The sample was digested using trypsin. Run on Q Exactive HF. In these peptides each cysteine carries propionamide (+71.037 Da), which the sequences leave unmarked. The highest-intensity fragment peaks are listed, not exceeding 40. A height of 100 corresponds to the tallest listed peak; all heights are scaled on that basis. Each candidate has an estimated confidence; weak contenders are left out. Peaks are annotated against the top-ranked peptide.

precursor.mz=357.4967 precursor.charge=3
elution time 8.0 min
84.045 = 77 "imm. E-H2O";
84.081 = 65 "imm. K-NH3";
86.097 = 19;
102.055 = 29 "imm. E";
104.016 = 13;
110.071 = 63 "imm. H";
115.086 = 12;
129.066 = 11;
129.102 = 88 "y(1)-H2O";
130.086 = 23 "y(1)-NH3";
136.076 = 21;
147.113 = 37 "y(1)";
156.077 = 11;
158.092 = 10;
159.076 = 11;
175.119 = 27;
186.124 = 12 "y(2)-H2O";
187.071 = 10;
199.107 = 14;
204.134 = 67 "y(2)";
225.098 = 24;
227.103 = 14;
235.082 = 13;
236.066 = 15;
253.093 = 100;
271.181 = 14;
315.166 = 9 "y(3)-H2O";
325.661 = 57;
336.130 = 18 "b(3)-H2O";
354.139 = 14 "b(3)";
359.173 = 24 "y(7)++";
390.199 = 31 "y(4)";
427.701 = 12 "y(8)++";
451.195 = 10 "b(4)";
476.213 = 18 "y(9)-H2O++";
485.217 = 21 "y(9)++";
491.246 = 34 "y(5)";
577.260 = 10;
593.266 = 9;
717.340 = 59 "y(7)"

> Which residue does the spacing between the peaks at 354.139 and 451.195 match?
A gap of 97.056 fits proline (P), residue mass 97.053.

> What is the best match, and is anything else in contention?
TDHPETGEGK
Estimated probability: 99%

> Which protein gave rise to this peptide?
MICOS complex subunit MIC60 (IMMT, F1MXX0), residues 160 to 169.

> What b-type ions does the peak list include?
b3 and b4.

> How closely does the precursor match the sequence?
Error +0.6 ppm vs. calculated m/z 357.4965.

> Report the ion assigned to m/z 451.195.
m/z 451.195 is assigned as b(4), that is, the first 4 residues (TDHP), charge 1+.